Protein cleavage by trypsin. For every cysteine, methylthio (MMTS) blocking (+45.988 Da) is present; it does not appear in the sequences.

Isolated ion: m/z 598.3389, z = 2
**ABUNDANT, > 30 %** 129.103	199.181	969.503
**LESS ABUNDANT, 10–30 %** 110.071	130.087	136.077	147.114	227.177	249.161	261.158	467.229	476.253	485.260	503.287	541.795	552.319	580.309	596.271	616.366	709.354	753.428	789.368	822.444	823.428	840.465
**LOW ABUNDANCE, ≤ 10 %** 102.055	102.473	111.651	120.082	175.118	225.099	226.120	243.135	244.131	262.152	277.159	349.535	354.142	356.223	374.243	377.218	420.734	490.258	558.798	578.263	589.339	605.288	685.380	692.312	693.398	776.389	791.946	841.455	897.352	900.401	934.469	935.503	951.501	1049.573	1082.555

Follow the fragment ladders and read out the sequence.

Neutral mass 1194.663 Da (precursor m/z 598.3389, 2+).

y ladder, read from the C-terminal end, beginning with water plus a proton (19.018):
y1 147.114: +128.096 = K
y2 261.158: +114.044 = N
y3 374.243: +113.085 = L/I
y4 503.287: +129.044 = E
y5 616.366: +113.079 = L/I
y6 753.428: +137.062 = H
y7 840.465: +87.037 = S
y8 969.503: +129.038 = E
Intact peptide (MH+) less the final y ion: 226.17 = tentatively L/I + L/I

Beginning at a proton (1.007), read the b ions from the N-terminus:
b2 227.177: +226.170 = tentatively L/I + L/I
b3 356.223: +129.046 = E
b5 580.309: +224.086 = a gap (could be H + S, in either order)
b6 693.398: +113.089 = L/I
b7 822.444: +129.046 = E
b9 1049.573: +227.129 = a gap (could be A + R, or L/I + N, or Q + V, in either order)
Last b ion to whole peptide (MH+, less water): 128.09 = K

Putting the steps together: [226.170 Da]ESHLELNK. This is not a full sequence. Leu and Ile weigh the same, so both are written L.

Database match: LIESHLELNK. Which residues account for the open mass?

LI weighs 226.168, for the gap of 226.170.
The peptide's calculated mass is 1194.661 Da.

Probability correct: 99%
Ions assigned:
199.181  a2
969.503  y8
129.103  y1-H2O
227.177  b2
840.465  y7
822.444  b7
147.114  y1
541.795  y9 2+
110.071  imm H
580.309  b5
616.366  y5
485.260  y8 2+
261.158  y2
467.229  internal-IESH
130.087  y1-NH3
823.428  y7-NH3
753.428  y6
476.253  y8-H2O 2+
503.287  y4
552.319  a5
951.501  y8-H2O
354.142  internal-ESH
420.734  y7 2+
356.223  b3
243.135  internal-IE
377.218  y6 2+
225.099  internal-SH
374.243  y3
244.131  y2-NH3
1049.573  b9
102.055  imm E
693.398  b6
589.339  parent-H2O 2+